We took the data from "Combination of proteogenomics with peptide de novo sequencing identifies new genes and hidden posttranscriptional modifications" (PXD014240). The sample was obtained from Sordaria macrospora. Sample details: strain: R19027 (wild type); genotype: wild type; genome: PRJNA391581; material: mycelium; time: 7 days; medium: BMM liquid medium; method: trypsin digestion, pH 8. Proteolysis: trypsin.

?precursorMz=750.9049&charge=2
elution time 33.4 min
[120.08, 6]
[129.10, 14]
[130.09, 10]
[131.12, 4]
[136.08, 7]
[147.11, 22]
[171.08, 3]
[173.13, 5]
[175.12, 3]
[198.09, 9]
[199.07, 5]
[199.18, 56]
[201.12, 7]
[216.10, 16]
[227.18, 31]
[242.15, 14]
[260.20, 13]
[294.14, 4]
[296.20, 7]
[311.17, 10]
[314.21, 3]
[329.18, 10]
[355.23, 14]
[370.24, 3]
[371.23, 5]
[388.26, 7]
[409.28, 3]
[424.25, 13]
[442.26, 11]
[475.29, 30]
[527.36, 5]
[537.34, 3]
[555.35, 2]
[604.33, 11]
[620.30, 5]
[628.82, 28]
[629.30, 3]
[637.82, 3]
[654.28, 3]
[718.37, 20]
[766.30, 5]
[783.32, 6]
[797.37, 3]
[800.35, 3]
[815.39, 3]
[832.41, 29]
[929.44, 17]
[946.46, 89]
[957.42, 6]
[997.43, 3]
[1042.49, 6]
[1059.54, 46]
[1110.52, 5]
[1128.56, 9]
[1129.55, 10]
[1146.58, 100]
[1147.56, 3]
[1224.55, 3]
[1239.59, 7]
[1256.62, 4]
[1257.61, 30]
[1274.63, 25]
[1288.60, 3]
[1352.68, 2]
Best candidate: LLQSLNNNESQLK (confidence 0.99)
Mods: none; Intensity explained: 87%; Bonds covered: 11 of 12; Species: Sordaria macrospora
Ions assigned: 129.10 -> y(1)-H2O, 130.09 -> y(1)-NH3, 147.11 -> y(1), 173.13 -> internal-SL-CO, 198.09 -> internal-QS-H2O, 199.18 -> a(2), 201.12 -> internal-SL, 216.10 -> internal-QS, 227.18 -> b(2), 242.15 -> internal-LQ, 260.20 -> y(2), 311.17 -> internal-LQS-H2O, 329.18 -> internal-LQS, 355.23 -> b(3), 370.24 -> y(3)-H2O, 371.23 -> y(3)-NH3, 388.26 -> y(3), 424.25 -> b(4)-H2O, 442.26 -> b(4), 475.29 -> y(4), 527.36 -> a(5), 537.34 -> b(5)-H2O, 555.35 -> b(5), 604.33 -> y(5), 628.82 -> y(11)-H2O^2, 629.30 -> y(11)-NH3^2, 637.82 -> y(11)^2, 718.37 -> y(6), 815.39 -> y(7)-NH3, 832.41 -> y(7), 929.44 -> y(8)-NH3, 946.46 -> y(8), 1059.54 -> y(9), 1128.56 -> y(10)-H2O, 1129.55 -> y(10)-NH3, 1146.58 -> y(10), 1256.62 -> y(11)-H2O, 1257.61 -> y(11)-NH3, 1274.63 -> y(11)